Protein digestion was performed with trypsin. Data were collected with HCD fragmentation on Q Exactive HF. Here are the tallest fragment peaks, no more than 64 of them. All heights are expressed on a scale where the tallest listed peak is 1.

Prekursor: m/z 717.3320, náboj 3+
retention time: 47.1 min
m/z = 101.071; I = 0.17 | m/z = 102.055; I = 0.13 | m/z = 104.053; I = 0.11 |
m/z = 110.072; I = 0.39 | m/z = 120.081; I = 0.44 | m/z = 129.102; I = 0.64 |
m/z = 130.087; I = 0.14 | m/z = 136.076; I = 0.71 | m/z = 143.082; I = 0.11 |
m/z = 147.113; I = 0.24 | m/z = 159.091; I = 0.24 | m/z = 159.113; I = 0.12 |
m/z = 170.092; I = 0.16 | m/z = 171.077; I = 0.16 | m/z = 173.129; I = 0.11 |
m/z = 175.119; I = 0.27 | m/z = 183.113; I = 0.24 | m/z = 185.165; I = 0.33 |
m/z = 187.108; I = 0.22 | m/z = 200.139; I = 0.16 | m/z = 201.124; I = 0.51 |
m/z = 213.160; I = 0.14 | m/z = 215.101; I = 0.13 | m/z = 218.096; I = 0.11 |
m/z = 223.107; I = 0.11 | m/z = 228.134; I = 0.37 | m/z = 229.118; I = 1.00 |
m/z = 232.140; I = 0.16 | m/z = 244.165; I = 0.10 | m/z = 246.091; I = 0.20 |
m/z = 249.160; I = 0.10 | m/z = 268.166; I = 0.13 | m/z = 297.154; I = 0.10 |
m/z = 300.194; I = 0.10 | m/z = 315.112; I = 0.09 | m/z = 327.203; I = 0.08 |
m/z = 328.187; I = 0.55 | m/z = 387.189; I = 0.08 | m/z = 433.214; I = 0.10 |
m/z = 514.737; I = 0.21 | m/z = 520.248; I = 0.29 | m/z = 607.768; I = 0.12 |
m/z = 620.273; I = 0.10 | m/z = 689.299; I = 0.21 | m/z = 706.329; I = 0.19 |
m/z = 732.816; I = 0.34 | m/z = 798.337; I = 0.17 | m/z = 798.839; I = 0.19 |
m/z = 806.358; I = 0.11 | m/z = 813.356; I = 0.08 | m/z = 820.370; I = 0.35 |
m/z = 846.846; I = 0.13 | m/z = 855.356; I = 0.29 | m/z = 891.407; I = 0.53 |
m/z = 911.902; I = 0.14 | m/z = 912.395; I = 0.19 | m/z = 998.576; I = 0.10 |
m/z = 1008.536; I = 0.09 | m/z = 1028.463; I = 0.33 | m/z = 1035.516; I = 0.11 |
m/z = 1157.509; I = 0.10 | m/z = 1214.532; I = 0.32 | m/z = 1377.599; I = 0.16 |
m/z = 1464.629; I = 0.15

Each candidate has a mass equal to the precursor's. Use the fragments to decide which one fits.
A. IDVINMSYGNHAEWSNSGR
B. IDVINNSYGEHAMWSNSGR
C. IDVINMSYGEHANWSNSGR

C. For the b and y ions, the match counts are 17 for A, 10 for B and 21 for C.

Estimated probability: 0.99
Ions assigned:
175.119: y1 +R
232.140: y2 +G
433.214: y4 +NS
520.248: y5 +S
706.329: y6 +W
820.370: y7 +N
891.407: y8 +A
1028.463: y9 +H
514.737: y9++
1157.509: y10 +E
1214.532: y11 +G
607.768: y11++
1377.599: y12 +Y
689.299: y12++
1464.629: y13 +S
732.816: y13++
798.337: y14++ +M
855.356: y15++ +N
911.902: y16++ +I
229.118: b2 +ID
328.187: b3 +V
846.846: y15-NH3++
201.124: a2
300.194: a3
185.165: internal VI-CO
187.108: internal DV-CO
200.139: internal IN-CO
213.160: internal VI
215.101: internal DV
218.096: internal NM-CO
228.134: internal IN
246.091: internal NM
327.203: internal VIN
102.055: immonium E
104.053: immonium M
110.072: immonium H
136.076: immonium Y
159.091: immonium W
798.839: y14++ 13C
912.395: y16++ 13C